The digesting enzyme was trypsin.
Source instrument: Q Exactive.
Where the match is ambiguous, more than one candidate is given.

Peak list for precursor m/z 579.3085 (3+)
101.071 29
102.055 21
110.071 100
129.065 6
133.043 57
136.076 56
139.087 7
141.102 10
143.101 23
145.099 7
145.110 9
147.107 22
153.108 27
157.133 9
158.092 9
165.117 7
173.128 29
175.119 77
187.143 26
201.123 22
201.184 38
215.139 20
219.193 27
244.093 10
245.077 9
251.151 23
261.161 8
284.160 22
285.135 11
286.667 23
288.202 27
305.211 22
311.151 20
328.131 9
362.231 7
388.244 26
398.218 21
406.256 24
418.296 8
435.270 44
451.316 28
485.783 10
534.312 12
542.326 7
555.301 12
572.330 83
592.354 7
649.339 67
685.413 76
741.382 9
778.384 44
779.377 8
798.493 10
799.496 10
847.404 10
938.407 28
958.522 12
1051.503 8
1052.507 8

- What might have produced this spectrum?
  [iTRAQ8plex]-TQDEC[Carbamidomethyl]ILHFLR (confidence 99%)

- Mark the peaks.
  101.07 immonium Q, 102.06 immonium E, 110.07 immonium H, 133.04 immonium C(cam), 158.09 y1-NH3, 175.12 y1, 244.09 QD internal, 245.08 DE internal, 251.15 LH internal, 261.16 FL internal, 285.14 HF internal, 286.67 y4++, 288.20 y2, 305.21 cleaved tag, 398.22 LHF internal, 406.26 b1, 435.27 y3, 534.31 b2, 555.30 y4-NH3, 572.33 y4, 649.34 b3, 685.41 y5, 778.38 b4, 798.49 y6, 938.41 b5, 958.52 y7, 1051.50 b6, 1052.51 b6 isotope

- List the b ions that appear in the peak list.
  b1, b2, b3, b4, b5 and b6.

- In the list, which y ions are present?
  y1, y2, y3, y4, y5, y6 and y7.